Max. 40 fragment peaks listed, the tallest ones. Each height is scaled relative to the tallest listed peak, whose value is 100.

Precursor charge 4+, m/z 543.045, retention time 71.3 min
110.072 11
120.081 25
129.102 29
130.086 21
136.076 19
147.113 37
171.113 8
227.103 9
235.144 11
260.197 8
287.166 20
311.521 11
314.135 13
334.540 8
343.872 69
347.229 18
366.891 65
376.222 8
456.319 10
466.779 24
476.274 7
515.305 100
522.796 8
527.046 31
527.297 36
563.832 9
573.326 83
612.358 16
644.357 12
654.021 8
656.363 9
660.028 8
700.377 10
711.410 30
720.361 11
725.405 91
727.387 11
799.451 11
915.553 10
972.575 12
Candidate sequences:
* VYFRLPRPPPPEM[+15.9949]PESLK (prob. 99%)
Modifications: oxidation on M13; Theoretical neutral mass: 2168.1452 Da; Cleavages seen: 10 of 17; Protein: Solute carrier family 25 member 3 (Slc25a3, Q8VEM8); Protein positions: 333-350; Measured neutral mass: 2168.151 Da
Explained peaks:
110.072 11 none
120.081 25 imm F
129.102 29 y(1)-H2O
130.086 21 y(1)-NH3
136.076 19 imm Y
147.113 37 y(1)
171.113 8 none
227.103 9 int. PE
235.144 11 a(2)
260.197 8 y(2)
287.166 20 y(5)^2
311.521 11 b(7)^3
314.135 13 int. PES
334.540 8 none
343.872 69 b(8)^3
347.229 18 y(3)
366.891 65 none
376.222 8 b(9)^3
456.319 10 none
466.779 24 b(7)^2
476.274 7 y(4)
515.305 100 b(8)^2
522.796 8 none
527.046 31 precursor-CH4SO^4
527.297 36 precursor-CH4SO^4 iso1
563.832 9 b(9)^2
573.326 83 y(5)
612.358 16 b(10)^2
644.357 12 none
654.021 8 none
656.363 9 y(6)-CH4SO
660.028 8 none
700.377 10 none
711.410 30 none
720.361 11 y(6)
725.405 91 b(12)^2
727.387 11 none
799.451 11 none
915.553 10 none
972.575 12 none

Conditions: Species sampled: Mus musculus. Recorded for this sample: strain: C57BL/10J; extract: SDS lysate, MED FASP LysC and trypsin digest. The digesting enzyme was trypsin. Instrument = Q Exactive HF; fragmentation = HCD.